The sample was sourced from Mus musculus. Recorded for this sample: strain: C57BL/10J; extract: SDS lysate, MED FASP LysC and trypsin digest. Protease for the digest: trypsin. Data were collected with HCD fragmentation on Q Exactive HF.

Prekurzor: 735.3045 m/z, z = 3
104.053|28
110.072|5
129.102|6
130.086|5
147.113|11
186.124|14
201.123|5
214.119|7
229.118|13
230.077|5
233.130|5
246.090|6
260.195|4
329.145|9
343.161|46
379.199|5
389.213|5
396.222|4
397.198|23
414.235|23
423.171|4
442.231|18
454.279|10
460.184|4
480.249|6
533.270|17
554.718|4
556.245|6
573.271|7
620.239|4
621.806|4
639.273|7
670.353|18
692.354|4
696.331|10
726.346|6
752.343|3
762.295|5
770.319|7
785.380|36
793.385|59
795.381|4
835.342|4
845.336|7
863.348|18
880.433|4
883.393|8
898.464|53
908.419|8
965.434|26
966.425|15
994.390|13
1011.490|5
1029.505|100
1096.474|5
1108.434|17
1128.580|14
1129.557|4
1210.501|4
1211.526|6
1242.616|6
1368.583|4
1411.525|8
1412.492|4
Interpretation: DMRMGGGGTMNMGDPYGSGGQK, confident
Modified residues: none
Precursor mass error: +0.1 ppm
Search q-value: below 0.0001
Protein's organism: Mus musculus
Precursor neutral mass: 2202.892 Da
Stretches of unproven order: D1-G8, G17-S18, G19-Q21
Marked peaks: 104.053 imm M | 129.102 y1-H2O | 130.086 y1-NH3 | 147.113 y1 | 246.090 internal-MGG | 389.213 y4 | 397.198 y8++ | 423.171 b9-H2O++ | 533.270 y6 | 554.718 b11++ | 620.239 b12++ | 696.331 y7 | 762.295 b8 | 770.319 y16-NH3++ | 793.385 y8 | 845.336 b9-H2O | 863.348 b9 | 908.419 y9 | 965.434 y10 | 994.390 b10 | 1096.474 y11 | 1108.434 b11 | 1210.501 y12 | 1411.525 b14